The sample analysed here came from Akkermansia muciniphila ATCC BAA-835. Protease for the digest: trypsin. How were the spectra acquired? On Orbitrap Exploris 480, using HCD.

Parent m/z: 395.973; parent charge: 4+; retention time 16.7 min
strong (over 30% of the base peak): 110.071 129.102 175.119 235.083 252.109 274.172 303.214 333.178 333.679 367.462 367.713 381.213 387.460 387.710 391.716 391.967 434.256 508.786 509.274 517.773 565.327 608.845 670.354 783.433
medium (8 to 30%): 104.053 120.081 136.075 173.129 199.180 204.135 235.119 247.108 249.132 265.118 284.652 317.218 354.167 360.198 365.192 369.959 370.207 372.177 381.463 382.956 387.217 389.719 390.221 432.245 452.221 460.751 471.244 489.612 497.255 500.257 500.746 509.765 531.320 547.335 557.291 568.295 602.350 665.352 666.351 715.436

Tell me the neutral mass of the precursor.
1579.863 Da; that is (m/z − 1.00728) times 4.

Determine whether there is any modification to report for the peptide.
Nope.

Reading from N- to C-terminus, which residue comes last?
Arginine, i.e. R.

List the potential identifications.
NHISLTRPDLMKR
P(correct): 99%

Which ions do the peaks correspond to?
608.845 [y10 2+], 303.214 [y2], 333.679 [b6 2+], 508.786 [y8 2+], 434.256 [y3], 252.109 [b2], 391.716 [prec-NH3 4+], 110.071 [Imm-H], 274.172 [y4 2+], 235.083 [b2-NH3], 517.773 [b9 2+], 367.462 [y12 4+], 175.119 [y1], 565.327 [y9 2+], 391.967 [prec-NH3 4+ M+1], 367.713 [y12 4+ M+1], 104.053 [Imm-M], 666.351 [b6], 365.192 [b3], 489.612 [y12 3+], 452.221 [b4], 547.335 [y4]